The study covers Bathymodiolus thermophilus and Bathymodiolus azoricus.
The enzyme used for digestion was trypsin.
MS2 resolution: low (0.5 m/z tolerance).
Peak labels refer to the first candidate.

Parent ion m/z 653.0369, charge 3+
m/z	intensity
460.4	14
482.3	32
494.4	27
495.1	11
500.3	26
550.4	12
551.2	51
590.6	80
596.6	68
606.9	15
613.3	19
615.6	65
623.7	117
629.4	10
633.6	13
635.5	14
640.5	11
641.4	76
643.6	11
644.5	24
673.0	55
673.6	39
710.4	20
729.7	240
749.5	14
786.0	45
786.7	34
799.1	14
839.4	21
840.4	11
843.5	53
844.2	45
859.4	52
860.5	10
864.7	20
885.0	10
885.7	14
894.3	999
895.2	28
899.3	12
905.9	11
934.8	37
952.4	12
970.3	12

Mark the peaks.
482.3: b5-H2O+, 494.4: y9++, 500.3: b5+, 623.7: y17-H2O+++ or y17-NH3+++, 673.0: y12++, 710.4: b7-H2O+, 729.7: y13++, 786.0: y14++, 839.4: b8-H2O+, 840.4: b8-H2O+ iso1, 843.5: y15++, 859.4: y8+, 860.5: y8+ iso1, 894.3: y16++

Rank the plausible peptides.
#1 AVTDIIDELKGENVVTLK (prob. 99%)

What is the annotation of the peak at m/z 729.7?
The identity of the m/z 729.7 peak is y13++: the last 13 residues (IDELKGENVVTLK), charge 2+.